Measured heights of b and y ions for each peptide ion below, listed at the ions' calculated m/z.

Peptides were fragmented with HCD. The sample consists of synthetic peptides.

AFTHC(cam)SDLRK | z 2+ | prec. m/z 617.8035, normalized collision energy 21
219.113 / 11 b2
303.214 / 12 y2
416.298 / 97 y3
457.219 / 19 b4
458.227 / 52 y7^2
508.751 / 85 y8^2
544.751 / 18 b9^2
582.285 / 13 y9^2
778.388 / 25 y6
819.309 / 100 b7
915.447 / 18 y7
1088.494 / 11 b9

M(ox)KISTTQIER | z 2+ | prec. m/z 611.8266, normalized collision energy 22
175.119 / 10 y1
276.138 / 62 b2
389.222 / 72 b3
476.254 / 7 b4
538.309 / 9 y9^2
646.352 / 8 y5
747.400 / 18 y6
834.432 / 100 y7
947.516 / 92 y8
1048.534 / 8 b9

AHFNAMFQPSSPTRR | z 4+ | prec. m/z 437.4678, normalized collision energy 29
175.119 / 9 y1
209.103 / 7 b2
265.164 / 2 y4^2
267.484 / 6 y7^3
308.680 / 2 y5^2
352.196 / 7 y6^2
356.172 / 4 b3
400.722 / 100 y7^2
464.752 / 9 y8^2
470.215 / 7 b4
529.320 / 3 y4
538.286 / 29 y9^2
541.252 / 35 b5
603.806 / 2 y10^2
616.353 / 2 y5
672.292 / 19 b6
703.385 / 3 y6
800.437 / 2 y7
819.361 / 4 b7

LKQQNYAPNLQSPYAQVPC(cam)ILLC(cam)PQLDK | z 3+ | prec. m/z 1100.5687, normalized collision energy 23
147.113 / 1 y1
242.186 / 2 b2
262.140 / 2 y2
370.245 / 1 b3
375.224 / 2 y3
498.303 / 1 b4
503.282 / 1 y4
585.817 / 1 b10^2
600.335 / 20 y5
612.346 / 2 b5
630.328 / 1 y10^2
649.846 / 2 b11^2
678.854 / 52 y11^2
693.362 / 5 b12^2
728.389 / 7 y12^2
741.889 / 1 b13^2
760.366 / 15 y6
775.410 / 7 b6
792.418 / 1 y13^2
823.420 / 4 b14^2
827.936 / 1 y14^2
846.447 / 24 b7
858.939 / 8 b15^2
873.450 / 9 y7
909.468 / 2 y15^2
922.968 / 23 b16^2
943.500 / 1 b8
957.994 / 14 y16^2
972.502 / 58 b17^2
986.534 / 11 y8
1001.510 / 8 y17^2
1021.029 / 1 b18^2
1057.542 / 3 b9
1065.540 / 3 y18^2
1099.618 / 6 y9
1157.586 / 2 b20^2
1170.627 / 5 b10
1214.128 / 3 b21^2
1227.630 / 12 y21^2
1259.649 / 2 y10
1263.148 / 3 y22^2
1270.670 / 3 b22^2
1298.685 / 8 b11
1350.685 / 2 b23^2
1356.701 / 100 y11
1385.717 / 10 b12
1455.770 / 9 y12
1529.760 / 1 y26^2
1583.828 / 3 y13
1654.865 / 1 y14
1716.870 / 1 b15
1844.929 / 1 b16
1914.982 / 1 y16
1943.997 / 6 b17

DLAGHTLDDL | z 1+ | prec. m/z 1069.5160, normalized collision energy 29
229.118 / 4 b2
300.155 / 2 b3
357.177 / 3 b4
362.156 / 3 y3
494.236 / 82 b5
576.288 / 6 y5
595.283 / 100 b6
708.367 / 38 b7
713.346 / 33 y6
770.368 / 36 y7
823.394 / 64 b8
841.405 / 25 y8
938.421 / 63 b9
954.489 / 12 y9

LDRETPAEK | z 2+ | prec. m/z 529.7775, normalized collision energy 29
147.113 / 59 y1
276.155 / 13 y2
415.722 / 50 y7^2
444.245 / 12 y4
456.725 / 9 b8^2
615.310 / 32 b5
783.400 / 57 b7
912.442 / 100 b8

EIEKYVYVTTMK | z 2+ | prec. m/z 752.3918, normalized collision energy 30
147.113 / 21 y1
243.134 / 26 b2
278.153 / 27 y2
372.177 / 10 b3
379.201 / 23 y3
463.237 / 2 b7^2
480.249 / 36 y4
500.271 / 5 b4
512.771 / 1 b8^2
563.295 / 2 b9^2
566.807 / 24 y9^2
579.317 / 19 y5
631.328 / 16 y10^2
663.335 / 16 b5
687.870 / 8 y11^2
742.380 / 56 y6
762.403 / 12 b6
841.449 / 58 y7
925.467 / 6 b7
1004.512 / 100 y8
1024.535 / 8 b8
1125.583 / 3 b9
1132.607 / 32 y9
1226.630 / 3 b10
1261.650 / 29 y10
1357.671 / 1 b11

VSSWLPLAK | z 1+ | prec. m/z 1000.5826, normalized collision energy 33
147.113 / 3 y1
187.108 / 2 b2
218.150 / 22 y2
331.234 / 5 y3
428.287 / 100 y4
460.219 / 5 b4
541.371 / 10 y5
573.303 / 4 b5
670.356 / 2 b6
727.450 / 2 y6
814.482 / 2 y7